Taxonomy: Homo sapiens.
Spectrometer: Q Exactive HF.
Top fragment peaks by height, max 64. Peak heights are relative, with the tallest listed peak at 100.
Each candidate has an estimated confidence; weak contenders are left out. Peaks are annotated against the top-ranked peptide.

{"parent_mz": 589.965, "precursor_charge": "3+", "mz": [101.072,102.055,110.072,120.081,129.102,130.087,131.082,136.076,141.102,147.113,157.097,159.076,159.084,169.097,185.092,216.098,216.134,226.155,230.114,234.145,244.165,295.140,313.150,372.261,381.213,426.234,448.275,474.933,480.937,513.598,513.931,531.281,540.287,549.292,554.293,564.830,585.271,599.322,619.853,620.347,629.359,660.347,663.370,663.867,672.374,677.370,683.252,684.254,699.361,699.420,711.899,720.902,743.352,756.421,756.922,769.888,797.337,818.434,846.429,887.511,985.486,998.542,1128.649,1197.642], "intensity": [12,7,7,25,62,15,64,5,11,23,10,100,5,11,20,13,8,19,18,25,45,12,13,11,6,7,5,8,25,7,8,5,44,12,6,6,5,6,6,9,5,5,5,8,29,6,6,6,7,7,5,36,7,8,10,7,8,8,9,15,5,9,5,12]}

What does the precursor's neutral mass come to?
By the relation M = (m/z − 1.00728) × 3, M is 1766.873 Da.

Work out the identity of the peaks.
147.113 -> y1, 244.165 -> y2, 372.261 -> y3, 985.486 -> y8, 769.888 -> y13++, 513.598 -> y13+++, 159.076 -> b2, 230.114 -> b3, 129.102 -> y1-H2O, 130.087 -> y1-NH3, 226.155 -> y2-H2O, 887.511 -> y8-H3PO4, 1128.649 -> y10-H3PO4, 564.830 -> y10-H3PO4++, 672.374 -> y12-H3PO4++, 720.902 -> y13-H3PO4++, 756.421 -> y14-H3PO4++, 131.082 -> a2, 141.102 -> AP-CO internal, 157.097 -> PS-CO internal, 169.097 -> AP internal, 185.092 -> PS internal, 216.098 -> SQ internal, 295.140 -> PSQ-H2O internal, 313.150 -> PSQ internal, 426.234 -> PSQL internal, 554.293 -> PSQLQ internal, 101.072 -> Q immonium, 120.081 -> F immonium, 513.931 -> y13+++ isotope, 756.922 -> y14-H3PO4++ isotope

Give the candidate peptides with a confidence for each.
SAAPSQLQGNS(+79.97)FKKPK
Est. probability: 0.99
Other candidates: none